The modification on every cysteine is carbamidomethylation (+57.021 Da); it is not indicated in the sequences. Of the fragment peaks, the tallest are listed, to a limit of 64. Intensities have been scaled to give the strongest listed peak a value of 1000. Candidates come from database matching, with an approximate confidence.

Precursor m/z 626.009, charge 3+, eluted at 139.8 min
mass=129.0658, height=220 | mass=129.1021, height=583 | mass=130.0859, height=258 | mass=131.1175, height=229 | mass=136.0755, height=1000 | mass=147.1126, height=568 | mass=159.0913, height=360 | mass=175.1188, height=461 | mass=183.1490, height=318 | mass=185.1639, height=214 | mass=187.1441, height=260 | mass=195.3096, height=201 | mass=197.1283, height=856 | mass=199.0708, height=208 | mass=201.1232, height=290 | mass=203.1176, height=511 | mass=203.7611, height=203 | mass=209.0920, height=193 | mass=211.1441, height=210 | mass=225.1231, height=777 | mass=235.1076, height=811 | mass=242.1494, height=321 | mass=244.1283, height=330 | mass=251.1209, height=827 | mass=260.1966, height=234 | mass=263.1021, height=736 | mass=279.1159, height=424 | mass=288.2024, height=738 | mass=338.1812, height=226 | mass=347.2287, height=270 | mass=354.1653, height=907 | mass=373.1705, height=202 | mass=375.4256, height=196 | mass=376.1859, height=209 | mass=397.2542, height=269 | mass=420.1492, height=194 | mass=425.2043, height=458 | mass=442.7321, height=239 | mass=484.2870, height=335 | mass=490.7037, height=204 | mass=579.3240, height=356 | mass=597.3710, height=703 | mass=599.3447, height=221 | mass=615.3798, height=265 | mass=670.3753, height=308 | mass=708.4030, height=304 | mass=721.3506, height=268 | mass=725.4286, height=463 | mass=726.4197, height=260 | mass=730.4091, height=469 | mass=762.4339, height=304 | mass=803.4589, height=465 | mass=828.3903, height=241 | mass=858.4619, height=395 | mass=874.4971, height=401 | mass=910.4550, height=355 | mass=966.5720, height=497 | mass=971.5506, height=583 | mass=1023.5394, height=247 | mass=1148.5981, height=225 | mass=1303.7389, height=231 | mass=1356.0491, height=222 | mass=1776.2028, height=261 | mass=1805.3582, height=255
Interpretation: (pyro)-QLEALDKELQQLSHIK
Confidence: 99%
Modifications: cyclisation to pyroglutamate on the N-terminus
Intensity explained: 35%
Bond coverage: 11 of 15
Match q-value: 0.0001
Observed mass: 1875.005 Da
Peak assignments: 129.1021: y1-H2O | 130.0859: y1-NH3 | 147.1126: y1 | 197.1283: a2 | 225.1231: b2 | 260.1966: y2 | 338.1812: internal-LSH | 354.1653: b3 | 373.1705: internal-DKE | 397.2542: y3 | 425.2043: b4 | 484.2870: y4 | 597.3710: y5 | 708.4030: y6-NH3 | 725.4286: y6 | 726.4197: y12(2+) | 910.4550: b8 | 966.5720: y8 | 1023.5394: b9
Apparently also in the isolation window: FMLQDVLDLR, charge 2, m/z 625.33; its peaks: 175.1188: y1 | 279.1159: b2 | 288.2024: y2 | 615.3798: y5 | 730.4091: y6 | 858.4619: y7 | 971.5506: y8

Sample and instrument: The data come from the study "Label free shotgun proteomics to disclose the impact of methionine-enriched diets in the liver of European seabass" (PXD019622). The sample originates from Dicentrarchus labrax. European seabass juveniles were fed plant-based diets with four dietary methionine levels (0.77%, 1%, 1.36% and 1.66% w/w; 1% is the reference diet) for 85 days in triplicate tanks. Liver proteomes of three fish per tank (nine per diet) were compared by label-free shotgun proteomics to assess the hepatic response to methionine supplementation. Experimental condition: material: liver; time: 85 days of feeding. Proteolysis: trypsin. Data acquired on Q Exactive.